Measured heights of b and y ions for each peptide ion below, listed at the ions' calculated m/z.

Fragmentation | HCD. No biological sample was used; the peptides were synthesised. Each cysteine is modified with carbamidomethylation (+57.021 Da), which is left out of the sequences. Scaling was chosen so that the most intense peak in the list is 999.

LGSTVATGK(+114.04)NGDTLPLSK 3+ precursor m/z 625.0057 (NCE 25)
147.113 : 80 <y1>
171.113 : 300 <b2>
234.145 : 130 <y2>
258.145 : 110 <b3>
347.229 : 30 <y3>
359.193 : 90 <b4>
444.282 : 859 <y4>
458.261 : 90 <b5>
472.756 : 30 <y9^2>
529.298 : 30 <b6>
557.366 : 100 <y5>
593.825 : 100 <y10^2>
622.336 : 330 <y11^2>
658.413 : 220 <y6>
672.859 : 420 <y12^2>
708.378 : 999 <y13^2>
757.912 : 400 <y14^2>
773.440 : 130 <y7>
808.436 : 220 <y15^2>
830.462 : 330 <y8>
851.952 : 400 <y16^2>
880.463 : 839 <y17^2>
929.505 : 30 <b9>
944.505 : 380 <y9>
1186.643 : 20 <y10>
1243.664 : 90 <y11>
1316.644 : 40 <b13>
1344.712 : 50 <y12>
1415.749 : 40 <y13>

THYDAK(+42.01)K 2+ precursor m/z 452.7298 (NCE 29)
147.113 : 220 <y1>
239.114 : 879 <b2>
317.218 : 210 <y2>
388.255 : 270 <y3>
402.206 : 649 <y6^2>
503.282 : 230 <y4>
517.204 : 70 <b4>
588.241 : 40 <b5>
666.346 : 999 <y5>
758.347 : 30 <b6>

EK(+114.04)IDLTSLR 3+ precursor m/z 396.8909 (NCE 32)
175.119 : 390 <y1>
188.121 : 20 <y3^2>
238.645 : 30 <y4^2>
243.140 : 20 <b3^2>
288.203 : 210 <y2>
372.188 : 110 <b2>
375.235 : 999 <y3>
476.283 : 829 <y4>
485.272 : 60 <b3>
589.367 : 170 <y5>
600.299 : 80 <b4>
704.394 : 130 <y6>
713.383 : 50 <b5>
817.478 : 30 <y7>